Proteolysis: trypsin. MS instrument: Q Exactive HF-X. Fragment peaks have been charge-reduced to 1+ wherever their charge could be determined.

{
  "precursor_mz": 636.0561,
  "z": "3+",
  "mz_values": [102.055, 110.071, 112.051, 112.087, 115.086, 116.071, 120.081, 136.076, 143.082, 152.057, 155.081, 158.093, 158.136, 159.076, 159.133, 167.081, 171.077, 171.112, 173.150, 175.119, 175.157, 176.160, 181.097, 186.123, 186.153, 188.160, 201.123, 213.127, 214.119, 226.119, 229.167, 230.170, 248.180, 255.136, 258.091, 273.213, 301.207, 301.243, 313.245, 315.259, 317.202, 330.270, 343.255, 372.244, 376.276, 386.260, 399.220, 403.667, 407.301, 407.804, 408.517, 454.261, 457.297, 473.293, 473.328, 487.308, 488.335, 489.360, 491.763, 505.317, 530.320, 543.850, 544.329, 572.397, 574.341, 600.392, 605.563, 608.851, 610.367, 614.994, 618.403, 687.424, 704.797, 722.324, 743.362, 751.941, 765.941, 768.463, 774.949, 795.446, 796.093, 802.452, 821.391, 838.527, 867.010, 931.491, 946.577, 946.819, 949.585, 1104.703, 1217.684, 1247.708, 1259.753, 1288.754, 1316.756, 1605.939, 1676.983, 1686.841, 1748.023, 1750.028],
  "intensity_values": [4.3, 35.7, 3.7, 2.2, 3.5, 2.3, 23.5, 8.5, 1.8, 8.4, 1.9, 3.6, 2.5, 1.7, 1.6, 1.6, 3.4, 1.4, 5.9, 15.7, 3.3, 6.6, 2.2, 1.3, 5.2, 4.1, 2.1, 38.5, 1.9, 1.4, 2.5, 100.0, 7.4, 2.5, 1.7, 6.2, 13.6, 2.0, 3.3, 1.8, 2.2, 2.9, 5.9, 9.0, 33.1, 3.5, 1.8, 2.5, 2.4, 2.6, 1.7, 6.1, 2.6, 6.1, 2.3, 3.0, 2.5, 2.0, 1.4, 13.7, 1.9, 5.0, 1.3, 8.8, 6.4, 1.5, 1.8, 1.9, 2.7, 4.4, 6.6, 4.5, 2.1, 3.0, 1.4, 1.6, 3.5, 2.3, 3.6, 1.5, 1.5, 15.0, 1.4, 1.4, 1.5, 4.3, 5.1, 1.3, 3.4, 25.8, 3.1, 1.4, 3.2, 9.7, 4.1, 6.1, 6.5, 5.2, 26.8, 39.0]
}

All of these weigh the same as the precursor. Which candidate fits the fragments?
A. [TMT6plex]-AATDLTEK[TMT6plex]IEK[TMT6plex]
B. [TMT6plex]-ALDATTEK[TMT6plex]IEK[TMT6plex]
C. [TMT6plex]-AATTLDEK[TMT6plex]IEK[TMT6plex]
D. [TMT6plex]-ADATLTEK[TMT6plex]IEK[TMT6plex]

Choice C ([TMT6plex]-AATTLDEK[TMT6plex]IEK[TMT6plex]).

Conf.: very strong, 99%
Assignments: 376.276 (y1 +K[TMT6plex]), 505.317 (y2 +E), 618.403 (y3 +I), 488.335 (y4^2 +K[TMT6plex]), 1104.703 (y5 +E), 610.367 (y6^2 +D), 1605.939 (y10), 301.207 (b1 +[TMT6plex]-A), 372.244 (b2 +A), 473.293 (b3 +T), 574.341 (b4 +T), 687.424 (b5 +L), 802.452 (b6 +D), 931.491 (b7 +E), 1288.754 (b8 +K[TMT6plex]), 765.941 (b10^2 +IE), 487.308 (y2-18), 600.392 (y3-18), 543.850 (y5-18^2), 273.213 (a1), 102.055 (immonium E), 230.170 (tag ion)